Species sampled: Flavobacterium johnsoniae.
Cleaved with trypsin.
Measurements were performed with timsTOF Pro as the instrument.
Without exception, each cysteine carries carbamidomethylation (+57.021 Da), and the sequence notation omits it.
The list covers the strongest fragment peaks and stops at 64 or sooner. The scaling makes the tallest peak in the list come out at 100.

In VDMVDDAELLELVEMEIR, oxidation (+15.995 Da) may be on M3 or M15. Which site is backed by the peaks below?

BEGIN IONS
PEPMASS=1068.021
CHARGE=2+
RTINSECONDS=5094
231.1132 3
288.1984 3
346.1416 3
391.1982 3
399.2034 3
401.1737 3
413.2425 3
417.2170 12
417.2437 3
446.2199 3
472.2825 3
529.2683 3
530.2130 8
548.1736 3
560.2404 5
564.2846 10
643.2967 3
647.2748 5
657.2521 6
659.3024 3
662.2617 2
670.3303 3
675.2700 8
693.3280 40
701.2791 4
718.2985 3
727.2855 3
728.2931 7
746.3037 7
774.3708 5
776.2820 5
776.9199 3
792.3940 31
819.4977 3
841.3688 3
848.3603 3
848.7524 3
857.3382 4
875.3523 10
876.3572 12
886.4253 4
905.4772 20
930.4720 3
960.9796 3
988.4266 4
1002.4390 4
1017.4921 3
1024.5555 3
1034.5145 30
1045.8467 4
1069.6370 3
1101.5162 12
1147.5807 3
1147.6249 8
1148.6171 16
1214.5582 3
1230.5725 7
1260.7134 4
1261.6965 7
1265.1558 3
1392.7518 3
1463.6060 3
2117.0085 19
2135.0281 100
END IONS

Supporting ion data: y(5) at 693.3280, y(6) at 792.3940 and y(8) at 1034.5145. Fit: M15, not M3. The modification is on M15: VDMVDDAELLELVEM[+15.9949]EIR.

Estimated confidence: very strong, 99%
Annotated peaks:
y(2)	288.1984
b(3)	346.1416
y(3)	417.2437
b(5)	560.2404
y(4)	564.2846
a(6)	647.2748
b(6)-H2O	657.2521
b(6)	675.2700
y(5)	693.3280
b(7)-H2O	728.2931
b(7)	746.3037
y(6)-H2O	774.3708
y(6)	792.3940
b(8)-H2O	857.3382
b(8)	875.3523
y(15)-H2O^2	886.4253
y(7)	905.4772
y(16)^2	960.9796
b(9)	988.4266
y(8)-NH3	1017.4921
y(8)	1034.5145
b(10)	1101.5162
y(9)	1147.5807
b(11)	1230.5725
parent	2135.0281